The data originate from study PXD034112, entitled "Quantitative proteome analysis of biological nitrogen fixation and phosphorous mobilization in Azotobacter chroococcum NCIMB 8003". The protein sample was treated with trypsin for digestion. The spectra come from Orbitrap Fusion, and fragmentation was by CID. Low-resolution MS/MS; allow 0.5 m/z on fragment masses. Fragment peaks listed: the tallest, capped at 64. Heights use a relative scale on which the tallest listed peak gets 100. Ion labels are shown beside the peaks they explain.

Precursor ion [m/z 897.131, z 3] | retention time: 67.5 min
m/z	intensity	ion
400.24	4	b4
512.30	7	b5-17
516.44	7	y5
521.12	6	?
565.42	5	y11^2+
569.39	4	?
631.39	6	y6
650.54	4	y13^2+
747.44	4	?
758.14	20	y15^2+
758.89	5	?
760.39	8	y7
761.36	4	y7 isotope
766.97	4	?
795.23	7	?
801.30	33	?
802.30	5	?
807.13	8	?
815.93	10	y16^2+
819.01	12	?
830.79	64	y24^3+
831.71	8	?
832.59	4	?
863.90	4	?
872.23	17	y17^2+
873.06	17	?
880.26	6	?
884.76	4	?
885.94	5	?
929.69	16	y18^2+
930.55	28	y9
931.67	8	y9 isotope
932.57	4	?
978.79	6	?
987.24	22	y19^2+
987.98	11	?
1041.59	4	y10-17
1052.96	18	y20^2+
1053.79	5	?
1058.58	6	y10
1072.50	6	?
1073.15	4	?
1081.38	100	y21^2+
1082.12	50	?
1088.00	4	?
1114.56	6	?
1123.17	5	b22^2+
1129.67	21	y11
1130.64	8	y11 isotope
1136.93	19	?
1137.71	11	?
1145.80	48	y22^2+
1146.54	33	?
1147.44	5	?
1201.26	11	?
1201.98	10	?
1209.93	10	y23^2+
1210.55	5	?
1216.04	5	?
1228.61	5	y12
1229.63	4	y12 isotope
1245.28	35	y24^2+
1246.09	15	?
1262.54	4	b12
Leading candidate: SLAQEGMDDLDSKAVAQGIEDAIGKK, 0.99
Molecular formula: C112H189N31O43S | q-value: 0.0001 | Stretches of unproven order: S1-L2, G18-I19, I23-K26